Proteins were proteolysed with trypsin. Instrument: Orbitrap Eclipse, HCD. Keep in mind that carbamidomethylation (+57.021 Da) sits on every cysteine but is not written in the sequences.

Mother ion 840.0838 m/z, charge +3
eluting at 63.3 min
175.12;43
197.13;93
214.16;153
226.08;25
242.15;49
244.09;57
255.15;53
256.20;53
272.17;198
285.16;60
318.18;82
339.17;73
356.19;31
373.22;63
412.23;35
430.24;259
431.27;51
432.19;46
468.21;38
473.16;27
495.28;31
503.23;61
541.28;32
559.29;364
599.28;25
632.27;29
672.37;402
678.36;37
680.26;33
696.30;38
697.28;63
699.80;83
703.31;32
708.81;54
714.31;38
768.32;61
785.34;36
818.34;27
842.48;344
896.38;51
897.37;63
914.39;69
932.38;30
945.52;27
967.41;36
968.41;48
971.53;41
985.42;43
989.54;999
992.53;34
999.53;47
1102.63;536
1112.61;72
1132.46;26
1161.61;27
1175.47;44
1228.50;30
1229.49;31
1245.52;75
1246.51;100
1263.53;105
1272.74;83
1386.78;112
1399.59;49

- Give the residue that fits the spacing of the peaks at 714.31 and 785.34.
  The step is 71.03; alanine (A) has residue mass 71.04 and matches it.

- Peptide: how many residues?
  21 residues in total.

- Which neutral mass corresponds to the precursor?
  2517.230 Da, obtained as 3 × (m/z − 1.00728).

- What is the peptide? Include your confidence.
  QINENDAEAM[Oxidation]NK[Acetyl]IFK[Acetyl]IEGTPR
Probability correct: 90%

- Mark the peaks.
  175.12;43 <y1>
197.13;93 <?>
214.16;153 <a2>
226.08;25 <NE-H2O internal>
242.15;49 <b2>
244.09;57 <NE internal>
255.15;53 <y2-NH3>
256.20;53 <?>
272.17;198 <y2>
285.16;60 <NK[Acetyl] internal>
318.18;82 <FK[Acetyl] internal>
339.17;73 <b3-NH3>
356.19;31 <b3>
373.22;63 <y3>
412.23;35 <y4-H2O>
430.24;259 <y4>
431.27;51 <K[Acetyl]IF internal>
432.19;46 <M[Oxidation]NK[Acetyl] internal>
468.21;38 <b4-NH3>
473.16;27 <NEND internal>
495.28;31 <y8++>
503.23;61 <AM[Oxidation]NK[Acetyl] internal>
541.28;32 <y5-H2O>
559.29;364 <y5>
599.28;25 <b5>
632.27;29 <?>
672.37;402 <y6>
678.36;37 <?>
680.26;33 <?>
696.30;38 <b6-H2O>
697.28;63 <b6-NH3>
699.80;83 <b12-H2O++>
703.31;32 <?>
708.81;54 <b12++>
714.31;38 <b6>
768.32;61 <b7-NH3>
785.34;36 <b7>
818.34;27 <?>
842.48;344 <y7>
896.38;51 <b8-H2O>
897.37;63 <b8-NH3>
914.39;69 <b8>
932.38;30 <?>
945.52;27 <?>
967.41;36 <b9-H2O>
968.41;48 <b9-NH3>
971.53;41 <y8-H2O>
985.42;43 <b9>
989.54;999 <y8>
992.53;34 <?>
999.53;47 <?>
1102.63;536 <y9>
1112.61;72 <?>
1132.46;26 <b10>
1161.61;27 <?>
1175.47;44 <?>
1228.50;30 <b11-H2O>
1229.49;31 <b11-NH3>
1245.52;75 <?>
1246.51;100 <b11>
1263.53;105 <?>
1272.74;83 <y10>
1386.78;112 <y11>
1399.59;49 <b12-NH3>

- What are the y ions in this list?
  y1, y2, y3, y4, y5, y6, y7, y8, y9, y10 and y11.

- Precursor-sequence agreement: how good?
  The mass error is +5.0 ppm, as the calculated m/z is 840.0796.